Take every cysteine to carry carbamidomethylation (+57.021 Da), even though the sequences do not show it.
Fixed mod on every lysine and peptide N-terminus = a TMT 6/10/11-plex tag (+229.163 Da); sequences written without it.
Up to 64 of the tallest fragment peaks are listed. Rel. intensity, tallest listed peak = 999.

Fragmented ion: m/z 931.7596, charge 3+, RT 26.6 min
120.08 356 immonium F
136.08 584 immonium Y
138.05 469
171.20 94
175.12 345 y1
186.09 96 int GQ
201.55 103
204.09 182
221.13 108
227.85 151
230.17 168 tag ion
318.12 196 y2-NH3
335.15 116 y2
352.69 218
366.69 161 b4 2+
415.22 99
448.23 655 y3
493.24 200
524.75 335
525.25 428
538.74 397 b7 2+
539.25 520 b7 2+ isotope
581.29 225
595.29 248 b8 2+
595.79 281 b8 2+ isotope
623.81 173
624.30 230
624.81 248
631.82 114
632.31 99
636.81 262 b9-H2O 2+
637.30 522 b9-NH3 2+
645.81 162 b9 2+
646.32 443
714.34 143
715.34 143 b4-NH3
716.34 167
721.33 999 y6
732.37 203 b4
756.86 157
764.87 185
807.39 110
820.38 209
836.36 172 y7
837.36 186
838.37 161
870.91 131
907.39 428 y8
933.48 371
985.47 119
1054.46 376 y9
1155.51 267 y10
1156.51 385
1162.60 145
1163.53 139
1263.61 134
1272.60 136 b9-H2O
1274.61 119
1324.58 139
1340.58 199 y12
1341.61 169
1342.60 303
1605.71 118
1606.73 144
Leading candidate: RGCEPSCLTYGQTFADGTDLCR
Confidence in the match: 99%
Modifications: only the fixed ones; Mass error: +1.8 ppm; Share of listed intensity explained: 51%; Bonds covered: 13 of 21; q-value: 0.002; Residues whose order the peaks leave open: R1-E4, P5-C7, G11-Q12, G17-D19

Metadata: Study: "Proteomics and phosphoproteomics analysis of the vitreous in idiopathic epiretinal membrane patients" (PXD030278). The sample is from Homo sapiens. Recorded for this sample: material: vitreous humor. Proteolysis: trypsin. Instrument = Orbitrap Exploris 480; fragmentation = HCD.